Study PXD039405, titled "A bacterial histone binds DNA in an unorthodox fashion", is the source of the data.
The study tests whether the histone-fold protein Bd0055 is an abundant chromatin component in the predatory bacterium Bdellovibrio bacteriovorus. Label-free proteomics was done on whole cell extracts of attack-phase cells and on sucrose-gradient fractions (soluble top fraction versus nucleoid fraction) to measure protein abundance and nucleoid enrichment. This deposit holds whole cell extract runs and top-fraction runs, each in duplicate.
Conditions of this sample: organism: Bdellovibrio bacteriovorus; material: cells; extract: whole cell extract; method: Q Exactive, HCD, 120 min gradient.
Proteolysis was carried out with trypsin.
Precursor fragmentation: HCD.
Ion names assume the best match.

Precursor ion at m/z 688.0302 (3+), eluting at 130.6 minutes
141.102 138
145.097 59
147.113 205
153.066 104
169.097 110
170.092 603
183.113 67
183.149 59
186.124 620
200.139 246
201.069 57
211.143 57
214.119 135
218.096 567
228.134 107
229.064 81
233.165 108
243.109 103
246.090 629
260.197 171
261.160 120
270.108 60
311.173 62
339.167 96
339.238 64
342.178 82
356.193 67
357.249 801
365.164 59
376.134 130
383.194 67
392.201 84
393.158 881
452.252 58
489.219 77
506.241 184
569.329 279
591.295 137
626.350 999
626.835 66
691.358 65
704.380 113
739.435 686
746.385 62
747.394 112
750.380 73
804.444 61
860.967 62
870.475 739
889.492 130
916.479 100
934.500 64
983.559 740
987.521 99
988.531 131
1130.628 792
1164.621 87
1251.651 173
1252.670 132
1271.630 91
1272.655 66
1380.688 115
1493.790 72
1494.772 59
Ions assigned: 147.113 (y1 +K); 260.197 (y2 +I); 591.295 (y5 +SDE); 704.380 (y6 +L); 889.492 (y7 +K[+57.0215]); 1164.621 (y9 +FQ); 1251.651 (y10 +S); 1380.688 (y11 +E); 1493.790 (y12 +L); 747.394 (y12^2); 860.967 (y14^2 +NL); 214.119 (b2 +NV); 342.178 (b3 +Q); 916.479 (y15-NH3^2); 186.124 (a2)
Top candidate: NVQNLLESFQK[+57.0215]LSDEIK
Probability: 90%
Also possible: nothing close
PTMs: carbamidomethylation on K11
Chemical formula: C90H148N24O31
Cleavages seen: 11 of 16
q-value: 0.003
Protein: Uncharacterized protein (B9G79_14965, A0A1Z3NBH0)
Location: 31-47
Residues the ladder does not order: N1-V2, N4-L5, F9-Q10, S13-E15